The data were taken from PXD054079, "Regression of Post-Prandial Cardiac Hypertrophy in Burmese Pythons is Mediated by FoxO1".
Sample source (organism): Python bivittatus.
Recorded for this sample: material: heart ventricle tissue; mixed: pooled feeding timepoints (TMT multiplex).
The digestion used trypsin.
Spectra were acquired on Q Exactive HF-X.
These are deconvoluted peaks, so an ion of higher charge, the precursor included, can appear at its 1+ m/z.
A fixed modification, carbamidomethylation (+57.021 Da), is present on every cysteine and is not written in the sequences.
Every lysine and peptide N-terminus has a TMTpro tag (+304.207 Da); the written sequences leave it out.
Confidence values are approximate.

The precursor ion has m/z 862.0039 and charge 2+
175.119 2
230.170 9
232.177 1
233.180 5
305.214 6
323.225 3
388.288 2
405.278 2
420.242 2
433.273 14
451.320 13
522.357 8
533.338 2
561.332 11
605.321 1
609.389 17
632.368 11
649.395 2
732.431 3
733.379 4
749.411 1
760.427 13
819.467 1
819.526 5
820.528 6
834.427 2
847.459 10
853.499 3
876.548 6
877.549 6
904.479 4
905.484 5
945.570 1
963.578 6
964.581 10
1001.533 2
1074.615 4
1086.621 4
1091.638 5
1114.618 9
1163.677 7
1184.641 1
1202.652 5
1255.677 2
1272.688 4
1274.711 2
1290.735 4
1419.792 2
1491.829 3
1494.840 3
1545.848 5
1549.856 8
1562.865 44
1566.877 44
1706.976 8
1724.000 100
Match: QQAQSGPISAK
Match probability: 0.99
Mods: only the fixed ones
Molecular formula: C62[13C]14H129N17[15N]4O23
Theoretical neutral mass: 1721.9921 Da
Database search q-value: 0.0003
Order not fixed by the main ion series: none
Peak annotations: 305.214 = intact tag; 405.278 = a1; 433.273 = b1; 451.320 = y1; 522.357 = y2; 533.338 = a2; 561.332 = b2; 609.389 = y3; 632.368 = b3; 732.431 = a4; 760.427 = b4; 819.467 = a5; 819.526 = y5; 847.459 = b5; 876.548 = y6; 877.549 = y6 13C; 904.479 = b6; 945.570 = y7-H2O; 963.578 = y7; 1001.533 = b7; 1074.615 = y8-NH3; 1086.621 = a8; 1091.638 = y8; 1114.618 = b8; 1272.688 = b10; 1290.735 = y10